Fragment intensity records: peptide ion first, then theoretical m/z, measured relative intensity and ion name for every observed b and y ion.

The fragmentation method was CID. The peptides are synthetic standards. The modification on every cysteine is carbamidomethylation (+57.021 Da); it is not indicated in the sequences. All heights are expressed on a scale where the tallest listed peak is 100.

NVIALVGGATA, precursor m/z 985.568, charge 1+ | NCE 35
327.203:1 b3
398.240:4 b4
475.251:3 y6
511.324:9 b5
588.335:5 y7
610.392:29 b6
659.372:5 y8
667.414:6 b7
724.435:11 b8
772.456:3 y9
795.472:100 b9
896.520:90 b10

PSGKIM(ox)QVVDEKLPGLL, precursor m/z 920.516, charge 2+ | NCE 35
370.208:3 b4
399.260:44 y4
483.293:5 b5
512.344:10 y5
600.800:1 b11++
630.328:5 b6
640.439:10 y6
664.848:3 b12++
721.390:15 b13++
735.915:1 y13++
758.387:7 b7
769.482:29 y7
798.427:11 b15++
799.963:2 y14++
828.474:10 y15++
854.969:100 b16++
857.455:15 b8
871.990:5 y16++
884.509:20 y8
956.523:13 b9
983.577:10 y9
1071.550:31 b10
1082.646:6 y10
1200.593:13 b11
1210.704:4 y11
1328.688:14 b12
1357.740:6 y12
1441.772:59 b13
1470.824:4 y13

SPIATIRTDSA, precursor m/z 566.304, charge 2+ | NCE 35
177.087:3 y2
185.092:7 b2
298.176:24 b3
369.213:30 b4
370.227:6 b7++
393.162:5 y4
420.751:3 b8++
470.261:15 b5
474.261:16 y9++
478.264:16 b9++
521.780:36 b10++
522.788:25 y10++
549.263:34 y5
583.345:5 b6
662.347:40 y6
739.446:17 b7
763.394:100 y7
834.432:87 y8
840.494:5 b8
947.516:25 y9
955.521:15 b9

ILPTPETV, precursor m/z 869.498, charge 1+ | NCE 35
425.276:4 b4
445.229:34 y4
546.277:1 y5
643.330:100 y6
651.371:2 b6
752.419:7 b7
756.414:2 y7

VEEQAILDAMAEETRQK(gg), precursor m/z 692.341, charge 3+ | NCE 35
229.118:18 b2
261.156:7 y1
358.161:6 b3
388.206:1 y5++
389.214:7 y2
452.728:1 y6++
486.219:7 b4
488.246:4 y7++
545.315:9 y3
553.767:4 y8++
557.257:10 b5
589.285:6 y9++
646.363:23 y4
670.341:16 b6
703.341:40 y11++
759.883:56 y12++
775.406:8 y5
783.425:5 b7
795.401:59 y13++
843.904:4 b15++
859.431:40 y14++
898.452:4 b8
904.448:10 y6
907.933:5 b16++
923.952:100 y15++
969.489:5 b9
975.485:7 y7
988.473:21 y16++
1100.529:2 b10
1106.526:2 y8
1177.563:1 y9
1405.674:1 y11

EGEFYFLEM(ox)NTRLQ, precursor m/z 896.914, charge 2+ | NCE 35
260.160:8 y2
316.114:2 b3
416.262:23 y3
463.182:3 b4
517.309:16 y4
584.295:2 y9++
626.246:14 b5
631.352:28 y5
665.827:6 y10++
739.361:8 y11++
767.338:100 b12++
773.314:17 b6
778.388:41 y6
823.880:76 b13++
832.393:4 y13++
886.398:10 b7
907.430:59 y7
1015.441:16 b8
1020.514:59 y8
1162.476:13 b9
1167.583:74 y9
1276.519:7 b10
1330.646:24 y10
1377.567:17 b11
1477.714:4 y11
1533.668:63 b12
1646.752:12 b13